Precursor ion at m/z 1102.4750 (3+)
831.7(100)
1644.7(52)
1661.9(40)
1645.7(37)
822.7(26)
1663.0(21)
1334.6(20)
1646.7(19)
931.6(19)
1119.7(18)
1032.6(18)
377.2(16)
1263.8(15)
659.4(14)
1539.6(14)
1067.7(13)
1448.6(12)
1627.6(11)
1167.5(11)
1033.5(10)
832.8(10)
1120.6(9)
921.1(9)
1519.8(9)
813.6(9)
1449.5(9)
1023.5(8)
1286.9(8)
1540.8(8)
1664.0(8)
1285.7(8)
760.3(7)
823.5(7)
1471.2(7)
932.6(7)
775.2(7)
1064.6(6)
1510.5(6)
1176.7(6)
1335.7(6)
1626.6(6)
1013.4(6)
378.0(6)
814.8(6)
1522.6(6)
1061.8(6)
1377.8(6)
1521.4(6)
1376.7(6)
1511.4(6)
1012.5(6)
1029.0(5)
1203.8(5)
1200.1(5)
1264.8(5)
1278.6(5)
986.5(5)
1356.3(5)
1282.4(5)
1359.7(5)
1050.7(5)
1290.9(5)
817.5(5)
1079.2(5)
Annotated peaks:
ion	m/z
b(1)+	377.2
b(4)+	659.4
b(5)+	760.3
b(6)+	817.5
b(15)-H2O++	822.7
b(15)++	831.7
b(7)+	931.6
b(7)+ iso1	932.6
b(18)++	986.5
y(9)+	1013.4
b(8)+	1032.6
b(8)+ iso1	1033.5
b(9)+	1119.7
b(9)+ iso1	1120.6
y(11)+	1167.5
b(10)+	1176.7
b(11)+	1263.8
b(11)+ iso1	1264.8
y(12)+	1334.6
y(12)+ iso1	1335.7
b(26)-H3PO4++	1356.3
y(13)+	1448.6
y(13)+ iso1	1449.5
y(15)-H2O+	1626.6
y(15)-NH3+	1627.6
y(15)+	1644.7
y(15)+ iso1	1645.7
b(15)+	1661.9
b(15)+ iso1	1663.0
Possible identities:
  (+229.16)-FPGQTGNTSGSGNNLPVNS(+79.97)PGDNGDDDLYS | 0.95
PTMs: a TMT 6/10/11-plex tag on the N-terminus and phosphorylation on S19
Calculated monoisotopic mass: 3304.3996 Da
Mass error: +1.1 ppm
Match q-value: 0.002
Precursor neutral mass: 3304.403 Da

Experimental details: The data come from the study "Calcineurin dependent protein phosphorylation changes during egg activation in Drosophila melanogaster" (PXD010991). The sample derives from Drosophila melanogaster. Sample conditions: material: mature oocytes and activated unfertilized eggs (mixed in TMT set); extract: global proteome (high-pH reversed-phase fractions combined); mixed conditions: control and calcineurin-perturbed germline, oocyte and activated egg. Digestion of the proteins employed trypsin. Spectra were acquired on Orbitrap Fusion. Fragment m/z values are accurate only to about 0.5.